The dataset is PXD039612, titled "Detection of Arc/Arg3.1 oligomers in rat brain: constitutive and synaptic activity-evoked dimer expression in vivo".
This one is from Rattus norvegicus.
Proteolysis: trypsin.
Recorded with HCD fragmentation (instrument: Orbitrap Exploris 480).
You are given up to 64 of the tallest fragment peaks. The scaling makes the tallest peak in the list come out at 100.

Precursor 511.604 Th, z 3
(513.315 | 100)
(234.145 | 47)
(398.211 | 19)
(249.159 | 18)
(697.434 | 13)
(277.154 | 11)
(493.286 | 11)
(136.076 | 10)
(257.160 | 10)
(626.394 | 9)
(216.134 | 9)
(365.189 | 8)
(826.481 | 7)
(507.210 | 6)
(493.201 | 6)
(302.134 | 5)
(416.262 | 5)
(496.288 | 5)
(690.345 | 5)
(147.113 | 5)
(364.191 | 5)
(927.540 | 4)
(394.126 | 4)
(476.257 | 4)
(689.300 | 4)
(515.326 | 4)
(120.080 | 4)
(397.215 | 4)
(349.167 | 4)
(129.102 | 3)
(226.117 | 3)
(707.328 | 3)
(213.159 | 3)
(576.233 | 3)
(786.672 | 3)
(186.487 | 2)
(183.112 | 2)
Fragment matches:
136.076  Imm-Y
226.117  int PQ
249.159  a2
257.160  y4++
277.154  b2
302.134  int TEA
364.191  a3
394.126  int YDD
416.262  y3
496.288  y4-NH3
507.210  b4
513.315  y4
626.394  y5
697.434  y6
707.328  b6
826.481  y7
927.540  y8
Suggested sequence: LYDDVTEALPQLR
Certainty: 99%
Mods: none; Chemical formula: C68H109N17O23; Share of listed intensity explained: 60%; Bonds covered: 8 of 12; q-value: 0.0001; From protein: Probable proline--tRNA ligase, mitochondrial (Pars2, Q5M7W7); Order not fixed by the main ion series: L1-Y2, Q11-R13